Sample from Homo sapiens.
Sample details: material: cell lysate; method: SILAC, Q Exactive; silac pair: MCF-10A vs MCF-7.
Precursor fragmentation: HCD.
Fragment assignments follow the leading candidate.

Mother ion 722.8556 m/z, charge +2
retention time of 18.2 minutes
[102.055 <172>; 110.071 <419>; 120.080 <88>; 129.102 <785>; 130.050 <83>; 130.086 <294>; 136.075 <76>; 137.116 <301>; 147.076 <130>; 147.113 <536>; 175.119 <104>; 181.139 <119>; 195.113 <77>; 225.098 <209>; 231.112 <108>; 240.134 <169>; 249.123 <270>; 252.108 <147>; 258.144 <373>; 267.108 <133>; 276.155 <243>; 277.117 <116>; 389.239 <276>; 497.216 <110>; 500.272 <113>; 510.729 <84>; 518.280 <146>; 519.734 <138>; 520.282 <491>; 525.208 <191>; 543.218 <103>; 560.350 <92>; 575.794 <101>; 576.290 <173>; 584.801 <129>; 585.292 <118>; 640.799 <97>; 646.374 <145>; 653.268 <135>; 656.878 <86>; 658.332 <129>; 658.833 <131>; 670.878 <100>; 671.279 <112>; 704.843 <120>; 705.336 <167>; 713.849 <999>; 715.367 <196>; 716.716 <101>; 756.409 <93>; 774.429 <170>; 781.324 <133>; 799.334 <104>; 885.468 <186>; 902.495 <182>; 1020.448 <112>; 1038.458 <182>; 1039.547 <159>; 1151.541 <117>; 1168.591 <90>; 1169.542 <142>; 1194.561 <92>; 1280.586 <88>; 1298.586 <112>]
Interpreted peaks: 102.055 a1 | 110.071 imm(H) | 120.080 imm(F) | 129.102 y1-H2O | 130.086 y1-NH3 | 147.113 y1 | 249.123 a2 | 258.144 y2-H2O | 267.108 EH internal | 276.155 y2 | 277.117 b2 | 389.239 y3 | 500.272 y4-H2O | 518.280 y4 | 519.734 b8-H2O^2 | 520.282 y8^2 | 525.208 b4-H2O | 543.218 b4 | 575.794 y9-H2O^2 | 576.290 y9-NH3^2 | 584.801 y9^2 | 640.799 b10-H2O^2 | 646.374 y5 | 653.268 b5-H2O | 658.332 y10^2 | 658.833 y10^2 13C | 671.279 b5 | 713.849 p-H2O^2 | 774.429 y6 | 781.324 b6-H2O | 799.334 b6 | 885.468 y7-NH3 | 902.495 y7 | 1038.458 b8-H2O | 1039.547 y8 | 1151.541 b9-H2O | 1168.591 y9 | 1169.542 b9 | 1280.586 b10-H2O | 1298.586 b10
Top hit: EFEHQQKELEK
Est. probability: 0.99
Modified residues: none | Elemental formula: C63H97N17O22 | Calculated monoisotopic mass: 1443.6994 Da | Precursor mass error: -1.9 ppm | Intensity explained: 74% | Protein: Heat shock cognate 71 kDa protein (HSPA8, P11142) | Residues: 591-601 | Organism: Homo sapiens | Observed mass: 1443.697 Da